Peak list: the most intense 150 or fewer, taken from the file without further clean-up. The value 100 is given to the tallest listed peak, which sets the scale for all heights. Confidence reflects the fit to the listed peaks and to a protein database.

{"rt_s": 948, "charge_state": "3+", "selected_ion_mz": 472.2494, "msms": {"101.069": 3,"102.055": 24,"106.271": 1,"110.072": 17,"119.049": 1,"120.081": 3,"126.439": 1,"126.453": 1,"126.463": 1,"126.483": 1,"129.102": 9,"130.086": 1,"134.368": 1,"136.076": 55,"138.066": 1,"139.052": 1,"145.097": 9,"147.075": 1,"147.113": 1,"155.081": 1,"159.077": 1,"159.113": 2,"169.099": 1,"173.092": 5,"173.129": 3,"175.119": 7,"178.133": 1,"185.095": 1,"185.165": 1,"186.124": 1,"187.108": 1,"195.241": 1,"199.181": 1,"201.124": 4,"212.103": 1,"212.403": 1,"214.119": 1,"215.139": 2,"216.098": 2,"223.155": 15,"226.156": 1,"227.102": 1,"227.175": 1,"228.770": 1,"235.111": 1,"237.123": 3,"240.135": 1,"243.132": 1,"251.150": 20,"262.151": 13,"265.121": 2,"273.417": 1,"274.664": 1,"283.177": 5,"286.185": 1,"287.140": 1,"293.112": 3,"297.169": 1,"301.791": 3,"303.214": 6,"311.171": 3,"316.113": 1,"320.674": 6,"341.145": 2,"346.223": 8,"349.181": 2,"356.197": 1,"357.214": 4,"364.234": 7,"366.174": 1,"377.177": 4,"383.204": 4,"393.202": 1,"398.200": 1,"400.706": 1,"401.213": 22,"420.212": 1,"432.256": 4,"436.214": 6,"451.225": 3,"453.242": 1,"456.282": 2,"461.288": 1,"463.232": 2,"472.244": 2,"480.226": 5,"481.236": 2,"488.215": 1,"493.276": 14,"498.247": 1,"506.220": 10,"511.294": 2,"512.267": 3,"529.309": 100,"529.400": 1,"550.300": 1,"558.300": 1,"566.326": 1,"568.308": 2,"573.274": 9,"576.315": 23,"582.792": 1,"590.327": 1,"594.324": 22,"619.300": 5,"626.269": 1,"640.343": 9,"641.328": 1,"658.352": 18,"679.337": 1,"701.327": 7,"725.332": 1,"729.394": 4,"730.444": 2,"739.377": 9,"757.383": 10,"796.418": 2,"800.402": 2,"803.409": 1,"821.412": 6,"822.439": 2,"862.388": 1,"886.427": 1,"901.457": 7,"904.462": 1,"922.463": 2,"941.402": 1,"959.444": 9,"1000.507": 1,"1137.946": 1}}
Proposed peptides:
#1 HILETYEPERK (near certain)
PTMs: none | Chemical formula: C63H99N17O20 | Error: +0.8 ppm | Matched intensity: 64% | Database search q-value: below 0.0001 | From protein: Phenol 2-monooxygenase (SMACR_06784, A0A8S8ZNQ0) | Location: 350-360 | Taxon: Sordaria macrospora | Measured neutral mass: 1413.726 Da | Residues whose order the peaks leave open: H1-I2
Ion assignments:
102.06 → immonium E
110.07 → immonium H
129.10 → y1-H2O
130.09 → y1-NH3
136.08 → immonium Y
147.11 → y1
199.18 → IL-CO internal
215.14 → LE-CO internal
223.16 → a2
227.10 → EP internal
227.18 → IL internal
243.13 → LE internal
251.15 → b2
286.19 → y2-NH3
293.11 → YE internal
303.21 → y2
320.67 → y5-H2O^2
346.22 → b3-H2O
364.23 → b3
383.20 → PER internal
432.26 → y3
493.28 → b4
511.29 → y4-H2O
529.31 → y4
566.33 → a5
576.32 → b5-H2O
594.32 → b5
640.34 → y5-H2O
641.33 → y5-NH3
658.35 → y5
729.39 → a6
739.38 → b6-H2O
757.38 → b6
803.41 → y6-H2O
821.41 → y6
886.43 → b7
922.46 → y7
Likely also present: VEKVPGGEIEDSR (3+, m/z 472.24): y1 175.12, y2 262.15, b3 357.21, y3 377.18, b4 456.28, y4 506.22, y5 619.30, b8 796.42, y8 862.39, y9 959.44

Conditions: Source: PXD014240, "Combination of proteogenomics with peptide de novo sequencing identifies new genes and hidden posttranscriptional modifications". Organism: Sordaria macrospora. The sample: strain: R19027 (wild type); genotype: wild type; genome: PRJNA391581; material: mycelium; time: 7 days; medium: BMM liquid medium; method: trypsin digestion, pH 8. Cleaved with trypsin.